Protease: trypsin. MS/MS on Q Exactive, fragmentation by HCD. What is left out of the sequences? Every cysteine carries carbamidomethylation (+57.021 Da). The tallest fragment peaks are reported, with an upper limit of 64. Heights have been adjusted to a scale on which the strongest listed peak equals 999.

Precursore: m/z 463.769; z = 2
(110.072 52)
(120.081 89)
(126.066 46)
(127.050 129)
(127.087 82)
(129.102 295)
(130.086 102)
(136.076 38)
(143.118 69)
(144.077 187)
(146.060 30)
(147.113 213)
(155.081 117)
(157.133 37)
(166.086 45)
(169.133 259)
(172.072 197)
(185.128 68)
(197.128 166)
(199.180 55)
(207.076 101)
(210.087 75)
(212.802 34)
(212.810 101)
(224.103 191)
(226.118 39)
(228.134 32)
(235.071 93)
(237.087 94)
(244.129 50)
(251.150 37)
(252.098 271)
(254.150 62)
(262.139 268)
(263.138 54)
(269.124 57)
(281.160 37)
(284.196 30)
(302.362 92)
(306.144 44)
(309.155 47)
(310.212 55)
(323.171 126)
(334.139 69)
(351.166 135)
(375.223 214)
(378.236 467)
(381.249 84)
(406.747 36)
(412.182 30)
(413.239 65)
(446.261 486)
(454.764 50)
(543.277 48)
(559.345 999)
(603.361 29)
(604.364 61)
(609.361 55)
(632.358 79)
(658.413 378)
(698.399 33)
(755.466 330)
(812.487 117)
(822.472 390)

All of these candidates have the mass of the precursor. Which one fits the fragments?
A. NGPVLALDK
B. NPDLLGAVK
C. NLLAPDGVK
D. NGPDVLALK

The peptide is NGPVLALDK (A).

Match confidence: high, 99%
Ions assigned:
| m/z | ion |
|---|---|
| 127.09 | internal-GP-CO |
| 129.10 | y(1)-H2O |
| 130.09 | y(1)-NH3 |
| 144.08 | a(2) |
| 147.11 | y(1) |
| 155.08 | internal-GP |
| 157.13 | internal-LA-CO |
| 169.13 | internal-PV-CO |
| 172.07 | b(2) |
| 185.13 | internal-LA |
| 197.13 | internal-PV |
| 244.13 | y(2)-H2O |
| 252.10 | b(3)-NH3 |
| 254.15 | internal-GPV |
| 262.14 | y(2) |
| 269.12 | b(3) |
| 284.20 | internal-VLA |
| 310.21 | internal-PVL |
| 351.17 | b(4)-NH3 |
| 375.22 | y(3) |
| 378.24 | y(7) 2+ |
| 381.25 | internal-PVLA |
| 406.75 | y(8) 2+ |
| 413.24 | internal-LALD |
| 446.26 | y(4) |
| 454.76 | p-H2O 2+ |
| 559.35 | y(5) |
| 609.36 | internal-PVLALD |
| 658.41 | y(6) |
| 755.47 | y(7) |
| 812.49 | y(8) |